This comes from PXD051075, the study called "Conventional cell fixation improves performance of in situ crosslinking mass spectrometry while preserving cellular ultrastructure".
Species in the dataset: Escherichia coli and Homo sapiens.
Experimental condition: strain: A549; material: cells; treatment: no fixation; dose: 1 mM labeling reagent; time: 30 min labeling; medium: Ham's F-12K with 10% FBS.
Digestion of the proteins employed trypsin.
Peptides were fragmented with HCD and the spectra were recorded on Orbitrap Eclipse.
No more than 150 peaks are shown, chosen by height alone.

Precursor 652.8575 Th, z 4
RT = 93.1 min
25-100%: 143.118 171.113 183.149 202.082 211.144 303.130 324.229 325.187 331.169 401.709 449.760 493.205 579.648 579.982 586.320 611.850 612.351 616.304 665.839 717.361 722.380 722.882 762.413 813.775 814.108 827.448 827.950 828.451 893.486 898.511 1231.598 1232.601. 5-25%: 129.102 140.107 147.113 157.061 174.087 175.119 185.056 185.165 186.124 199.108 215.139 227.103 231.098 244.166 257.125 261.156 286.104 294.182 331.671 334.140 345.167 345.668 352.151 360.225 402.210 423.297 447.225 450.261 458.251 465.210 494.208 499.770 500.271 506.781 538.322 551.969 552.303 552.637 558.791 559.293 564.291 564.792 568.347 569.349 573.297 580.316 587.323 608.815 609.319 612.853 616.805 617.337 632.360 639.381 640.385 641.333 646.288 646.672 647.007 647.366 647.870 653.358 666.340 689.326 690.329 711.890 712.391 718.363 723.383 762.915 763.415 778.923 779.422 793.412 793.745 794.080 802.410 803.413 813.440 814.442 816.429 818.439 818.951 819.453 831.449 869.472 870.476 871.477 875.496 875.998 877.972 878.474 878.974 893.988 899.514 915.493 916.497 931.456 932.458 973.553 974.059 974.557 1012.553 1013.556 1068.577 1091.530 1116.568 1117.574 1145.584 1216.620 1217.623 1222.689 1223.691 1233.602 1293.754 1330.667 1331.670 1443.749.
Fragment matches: 147.11 is y1 +K; 617.34 is y5; 898.51 is y7 +PK[Propionyl]; 449.76 is y7²⁺; 1012.55 is y8 +N; 506.78 is y8²⁺; 1222.69 is y10 +PL; 611.85 is y10²⁺; 647.37 is y11²⁺ +A; 711.89 is y12²⁺ +E; 762.41 is y13²⁺ +T; 818.95 is y14²⁺ +L; 875.50 is y15²⁺ +L; 973.55 is y17²⁺ +PV; 813.44 is y21³⁺; 171.11 is b2 +VA; 129.10 is y1-H2O; 143.12 is a2; 325.19 is internal PLN; 423.30 is internal PVLL; 493.21 is internal PEEH; 689.33 is internal PEEHPV; 450.26 is y7²⁺ isotope; 494.21 is internal PEEH isotope; 612.35 is y10²⁺ isotope; 612.85 is y10²⁺ 2nd isotope; 647.87 is y11²⁺ isotope; 690.33 is internal PEEHPV isotope; 712.39 is y12²⁺ isotope; 762.92 is y13²⁺ isotope; 763.42 is y13²⁺ 2nd isotope; 813.78 is y21³⁺ isotope; 814.11 is y21³⁺ 2nd isotope; 814.44 is y21³⁺ 3rd isotope; 819.45 is y14²⁺ isotope; 876.00 is y15²⁺ isotope; 899.51 is y7 isotope; 974.06 is y17²⁺ isotope; 974.56 is y17²⁺ 2nd isotope; 1013.56 is y8 isotope; 1223.69 is y10 isotope
Call: VAPEEHPVLLTEAPLNPK[Propionyl]ANREK
Confidence: 0.85
Alternative assignments: none
Modifications: propionylation on K18; Mass error: -0.4 ppm; Cleavages seen: 12 of 22; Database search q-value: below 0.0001; Order taken from the database: V1-A2, P3-H6, P7-V8, P14-L15, P17-K18, A19-E22